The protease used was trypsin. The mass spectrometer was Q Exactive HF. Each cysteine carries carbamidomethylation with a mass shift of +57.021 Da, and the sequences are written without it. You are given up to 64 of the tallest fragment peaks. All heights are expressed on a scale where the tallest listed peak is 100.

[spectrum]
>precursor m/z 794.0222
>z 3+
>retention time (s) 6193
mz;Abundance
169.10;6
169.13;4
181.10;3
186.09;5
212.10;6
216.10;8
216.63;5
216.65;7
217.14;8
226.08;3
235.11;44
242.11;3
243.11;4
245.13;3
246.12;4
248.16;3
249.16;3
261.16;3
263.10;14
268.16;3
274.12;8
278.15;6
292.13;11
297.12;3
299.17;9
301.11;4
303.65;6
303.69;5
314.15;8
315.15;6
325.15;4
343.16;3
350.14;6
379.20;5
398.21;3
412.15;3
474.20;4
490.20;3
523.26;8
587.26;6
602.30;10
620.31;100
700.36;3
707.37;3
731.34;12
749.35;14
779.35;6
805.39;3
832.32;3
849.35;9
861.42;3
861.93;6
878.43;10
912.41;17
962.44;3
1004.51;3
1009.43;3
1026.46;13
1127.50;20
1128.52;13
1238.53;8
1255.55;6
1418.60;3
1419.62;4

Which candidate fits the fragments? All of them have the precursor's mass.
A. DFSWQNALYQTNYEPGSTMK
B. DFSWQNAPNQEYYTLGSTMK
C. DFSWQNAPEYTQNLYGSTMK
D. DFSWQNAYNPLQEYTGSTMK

Pick A, DFSWQNALYQTNYEPGSTMK. The counts of b and y ions that match are 13 for A, 6 for B, 7 for C and 6 for D.

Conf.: almost certain
What each peak is: {"y2+ +MK": 278.15, "y3+ +T": 379.20, "y5+ +GS": 523.26, "y6+ +P": 620.31, "y7+ +E": 749.35, "y8+ +Y": 912.41, "y9+ +N": 1026.46, "y10+ +T": 1127.50, "y11+ +Q": 1255.55, "b2+ +DF": 263.10, "b3+ +S": 350.14, "b7+": 849.35, "b8+ +L": 962.44, "y3-H2O++": 181.10, "y6-H2O+": 602.30, "y7-H2O+": 731.34, "y9-NH3+": 1009.43, "y11-NH3+": 1238.53, "b7-NH3+": 832.32, "a2+": 235.11, "int. NA": 186.09, "int. TN": 216.10, "int. PGS": 242.11, "int. QN": 243.11, "int. SW-CO": 246.12, "int. SW": 274.12, "int. YQ": 292.13, "int. NAL": 299.17, "int. QNA": 314.15, "int. WQ": 315.15, "int. PGST": 343.16, "int. PGSTM": 474.20}